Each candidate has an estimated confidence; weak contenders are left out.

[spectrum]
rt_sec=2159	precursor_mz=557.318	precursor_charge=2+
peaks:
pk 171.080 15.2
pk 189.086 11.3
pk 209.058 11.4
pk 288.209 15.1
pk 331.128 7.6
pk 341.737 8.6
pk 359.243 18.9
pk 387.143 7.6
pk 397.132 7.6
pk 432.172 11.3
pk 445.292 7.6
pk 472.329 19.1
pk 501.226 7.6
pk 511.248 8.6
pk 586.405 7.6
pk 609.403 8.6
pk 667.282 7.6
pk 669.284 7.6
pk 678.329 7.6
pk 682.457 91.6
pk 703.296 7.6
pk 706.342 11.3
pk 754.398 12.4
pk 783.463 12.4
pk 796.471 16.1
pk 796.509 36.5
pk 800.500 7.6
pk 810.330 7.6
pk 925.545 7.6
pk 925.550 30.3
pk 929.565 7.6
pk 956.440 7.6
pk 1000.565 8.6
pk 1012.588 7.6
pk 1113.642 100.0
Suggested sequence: TSENPLLALR - near certain
Modifications: none | Molecular formula: C48H84N14O16 | Intensity explained: 62% | Bonds covered: 7 of 9 | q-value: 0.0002 | Taxon: Escherichia coli | Residues the ladder does not order: P5-L6, L9-R10
Annotated peaks:
y2: 288.209
y3: 359.243
y4: 472.329
y6: 682.457
y6(2+): 341.737
y7: 796.509
y8: 925.545
y9: 1012.588
b2: 189.086
b4: 432.172
b2-H2O: 171.080
p: 1113.642
internal SEN: 331.128

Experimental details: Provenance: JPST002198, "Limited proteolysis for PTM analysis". Enzymatic digestion was performed using trypsin. Mass spectrometer: TripleTOF 5600.